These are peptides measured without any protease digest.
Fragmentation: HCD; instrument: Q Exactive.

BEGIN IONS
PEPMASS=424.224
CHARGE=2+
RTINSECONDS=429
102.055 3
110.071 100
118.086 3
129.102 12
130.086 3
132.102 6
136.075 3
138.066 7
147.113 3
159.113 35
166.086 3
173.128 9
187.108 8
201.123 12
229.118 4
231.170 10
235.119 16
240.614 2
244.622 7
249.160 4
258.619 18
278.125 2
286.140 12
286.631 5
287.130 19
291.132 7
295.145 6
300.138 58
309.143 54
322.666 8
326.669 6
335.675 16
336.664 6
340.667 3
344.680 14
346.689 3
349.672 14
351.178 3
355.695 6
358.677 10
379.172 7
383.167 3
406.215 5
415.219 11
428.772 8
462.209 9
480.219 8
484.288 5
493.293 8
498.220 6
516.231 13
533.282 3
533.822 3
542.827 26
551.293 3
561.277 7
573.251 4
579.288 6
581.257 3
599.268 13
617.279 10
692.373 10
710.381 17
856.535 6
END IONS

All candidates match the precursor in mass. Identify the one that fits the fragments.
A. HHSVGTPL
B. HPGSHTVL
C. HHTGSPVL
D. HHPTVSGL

The answer is B, HPGSHTVL. How many b and y ions match? 4 for A, 11 for B, 7 for C and 4 for D.

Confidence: 99%
Explained peaks: y_1 = 132.102 | y_2 = 231.170 | y_7 = 710.381 | y_7^2+ = 355.695 | b_2 = 235.119 | b_4 = 379.172 | b_5 = 516.231 | b_5^2+ = 258.619 | b_6 = 617.279 | b_6^2+ = 309.143 | b_7^2+ = 358.677 | y_7-H2O = 692.373 | y_7-H2O^2+ = 346.689 | b_5-H2O = 498.220 | b_6-H2O = 599.268 | b_6-H2O^2+ = 300.138 | b_7-H2O^2+ = 349.672 | a_4 = 351.178 | precursor-H2O^2+ = 415.219 | TV-CO internal = 173.128 | TV internal = 201.123 | GSHT internal = 383.167 | PGSHT internal = 480.219 | PGSHTV internal = 579.288 | Imm-H = 110.071